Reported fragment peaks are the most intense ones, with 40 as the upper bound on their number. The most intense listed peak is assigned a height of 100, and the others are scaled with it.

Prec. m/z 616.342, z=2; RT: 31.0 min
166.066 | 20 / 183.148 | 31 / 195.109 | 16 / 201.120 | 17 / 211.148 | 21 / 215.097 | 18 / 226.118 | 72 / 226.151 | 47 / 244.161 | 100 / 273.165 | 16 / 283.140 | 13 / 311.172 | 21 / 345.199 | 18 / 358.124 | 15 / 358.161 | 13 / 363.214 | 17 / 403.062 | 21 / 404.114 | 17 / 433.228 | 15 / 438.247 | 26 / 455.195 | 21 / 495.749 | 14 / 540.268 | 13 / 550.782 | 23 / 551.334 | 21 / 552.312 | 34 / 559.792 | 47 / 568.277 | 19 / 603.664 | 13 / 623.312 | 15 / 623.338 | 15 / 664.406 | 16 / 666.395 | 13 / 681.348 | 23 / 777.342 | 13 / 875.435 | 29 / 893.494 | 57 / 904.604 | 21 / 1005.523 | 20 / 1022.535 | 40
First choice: LPQNDLLGHPK
Certainty: 0.45
Alternative assignments: LPQNDILGHPK 0.45; IPQNDLLGHPK 0.05
I/L variants: identical fragment masses.
Measured neutral mass: 1230.669 Da
Assignments, assuming the first: y(2) at 244.161, y(8) at 893.494, y(10)^2 at 559.792, a(2) at 183.148, y(4) at 438.247, b(6) at 681.348, b(2) at 211.148, y(5) at 551.334, b(5) at 568.277, y(3)-H2O at 363.214, y(6) at 664.406

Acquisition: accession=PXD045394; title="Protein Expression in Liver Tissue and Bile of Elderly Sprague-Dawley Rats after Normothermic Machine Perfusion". Taxonomy: Rattus norvegicus. The sample: strain: Sprague-Dawley; material: liver tissue. Cleaved with trypsin. Tandem mass spectra were obtained on impact II.